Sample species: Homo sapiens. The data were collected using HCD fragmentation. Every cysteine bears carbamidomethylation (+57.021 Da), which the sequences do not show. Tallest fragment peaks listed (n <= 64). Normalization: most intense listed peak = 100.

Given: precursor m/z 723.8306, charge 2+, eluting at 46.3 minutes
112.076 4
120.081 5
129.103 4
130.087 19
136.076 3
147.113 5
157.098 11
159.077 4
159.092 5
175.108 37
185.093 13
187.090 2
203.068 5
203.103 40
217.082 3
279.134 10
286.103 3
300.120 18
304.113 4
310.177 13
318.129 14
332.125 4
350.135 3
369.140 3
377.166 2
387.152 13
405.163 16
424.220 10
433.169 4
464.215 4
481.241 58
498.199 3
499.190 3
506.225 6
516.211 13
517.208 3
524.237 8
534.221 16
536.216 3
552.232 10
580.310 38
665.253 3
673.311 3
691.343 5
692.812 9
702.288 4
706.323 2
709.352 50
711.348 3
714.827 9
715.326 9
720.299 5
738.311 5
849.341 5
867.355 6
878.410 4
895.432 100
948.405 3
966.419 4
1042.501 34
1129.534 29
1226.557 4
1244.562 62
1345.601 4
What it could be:
* TTDSFWEVGNYK | very strong
Calculated monoisotopic mass: 1445.6463 Da; Intensity explained: 91%; Bond coverage: 11 of 11; Organism: Homo sapiens; Residues the ladder does not order: none
Fragment matches:
imm. F 120.081
y1-H2O 129.103
y1-NH3 130.087
imm. Y 136.076
y1 147.113
int. VG 157.098
imm. W 159.092
a2 175.108
b2-H2O 185.093
int. DS 203.068
b2 203.103
int. TD 217.082
int. TDS-H2O 286.103
b3-H2O 300.120
int. TDS 304.113
y2 310.177
b3 318.129
int. DSF-H2O 332.125
int. DSF 350.135
a4 377.166
b4-H2O 387.152
b4 405.163
y3 424.220
y4-NH3 464.215
y4 481.241
a5 524.237
b5-H2O 534.221
int. DSFW 536.216
b5 552.232
y5 580.310
y11 2+ 673.311
y6-H2O 691.343
y6 709.352
precursor-H2O 2+ 714.827
precursor-NH3 2+ 715.326
b6-H2O 720.299
b6 738.311
b7-H2O 849.341
b7 867.355
y7-NH3 878.410
y7 895.432
b8-H2O 948.405
b8 966.419
y8 1042.501
y9 1129.534
y10-H2O 1226.557
y10 1244.562
y11 1345.601